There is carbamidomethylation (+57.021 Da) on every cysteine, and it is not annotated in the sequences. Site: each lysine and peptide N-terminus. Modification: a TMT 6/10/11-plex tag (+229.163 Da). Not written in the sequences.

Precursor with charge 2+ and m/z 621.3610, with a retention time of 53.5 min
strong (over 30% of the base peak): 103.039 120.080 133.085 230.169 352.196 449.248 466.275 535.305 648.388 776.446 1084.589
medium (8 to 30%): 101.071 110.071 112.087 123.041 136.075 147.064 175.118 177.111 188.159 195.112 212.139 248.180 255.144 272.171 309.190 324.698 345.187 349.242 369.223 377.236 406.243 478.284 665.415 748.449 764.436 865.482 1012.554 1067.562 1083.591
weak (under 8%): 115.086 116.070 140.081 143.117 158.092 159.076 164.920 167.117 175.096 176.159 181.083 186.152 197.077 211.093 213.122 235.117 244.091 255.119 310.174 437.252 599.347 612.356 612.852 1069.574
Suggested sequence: FTGLQPPPR (prob. 99%)
PTMs: only the fixed ones | Elemental formula: C55[13C]4H93N14[15N]O14 | Precursor error: -4.5 ppm | Cleavages seen: 8 of 8 | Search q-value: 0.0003 | Organism: Mus musculus | Measured neutral mass: 1240.707 Da | Order not shown by the fragments: none
Fragment matches:
* 230.169 = tag ion
* 776.446 = b5
* 466.275 = y4
* 449.248 = y4-NH3
* 648.388 = b4
* 352.196 = y3-NH3
* 535.305 = b3
* 120.080 = Imm-F
* 377.236 = b1
* 175.118 = y1
* 349.242 = a1
* 865.482 = y8
* 255.144 = y2-NH3
* 195.112 = int PP
* 764.436 = y7
* 748.449 = a5
* 478.284 = b2
* 101.071 = Imm-Q
* 369.223 = y3
* 112.087 = Imm-R-NH3
* 272.171 = y2
* 159.076 = int TG
* 612.852 = precursor-NH3^2
* 158.092 = y1-NH3
* 167.117 = int PP-CO
* 612.356 = precursor-H2O^2

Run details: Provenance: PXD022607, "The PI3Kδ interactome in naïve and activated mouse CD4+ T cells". Species sampled: Mus musculus. Conditions of this sample: material: CD4+ T cell blasts; extract: streptavidin affinity purification; mixed: p110δ-AviTag vs control pull-down, unstimulated vs TCR-stimulated. Protease used: trypsin. Spectra from Q Exactive Plus, fragmentation method HCD.